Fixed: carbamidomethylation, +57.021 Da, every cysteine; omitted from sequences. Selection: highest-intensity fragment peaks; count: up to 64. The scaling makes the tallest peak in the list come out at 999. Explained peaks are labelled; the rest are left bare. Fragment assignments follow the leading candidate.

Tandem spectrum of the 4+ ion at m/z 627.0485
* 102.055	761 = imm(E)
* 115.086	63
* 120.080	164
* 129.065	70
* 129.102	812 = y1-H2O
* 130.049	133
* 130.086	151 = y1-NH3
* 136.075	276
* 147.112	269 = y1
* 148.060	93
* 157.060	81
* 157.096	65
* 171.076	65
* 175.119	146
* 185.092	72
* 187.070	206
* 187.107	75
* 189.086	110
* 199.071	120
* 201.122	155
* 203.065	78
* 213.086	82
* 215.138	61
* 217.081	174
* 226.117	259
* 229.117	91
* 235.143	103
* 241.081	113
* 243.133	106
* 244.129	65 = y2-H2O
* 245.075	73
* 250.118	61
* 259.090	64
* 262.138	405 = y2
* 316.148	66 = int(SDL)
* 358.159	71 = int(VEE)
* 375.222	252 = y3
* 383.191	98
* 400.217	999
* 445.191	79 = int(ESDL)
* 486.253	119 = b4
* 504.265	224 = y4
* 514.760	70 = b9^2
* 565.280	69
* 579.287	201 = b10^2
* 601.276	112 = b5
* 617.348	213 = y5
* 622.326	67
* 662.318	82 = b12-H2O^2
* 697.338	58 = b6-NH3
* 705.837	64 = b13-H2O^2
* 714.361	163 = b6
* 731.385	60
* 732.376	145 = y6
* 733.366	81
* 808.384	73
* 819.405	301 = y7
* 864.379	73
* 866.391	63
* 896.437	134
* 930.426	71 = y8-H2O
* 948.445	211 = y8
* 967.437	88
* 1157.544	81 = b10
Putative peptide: KVEEDLKADEPSSEESDLEIDK - 99%
Modifications: none | Calculated mass: 2504.1654 Da | Error: -0.2 ppm | Intensity explained: 50% | Residues the ladder does not order: K1-E4, K7-D9, P11-E14

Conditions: Sampled organism(s): Homo sapiens. Experimental condition: run type: fraction series; material: post-mortem brain tissue; clinical group: dementia; fraction: ERLIC fraction 17. Frag. method: HCD.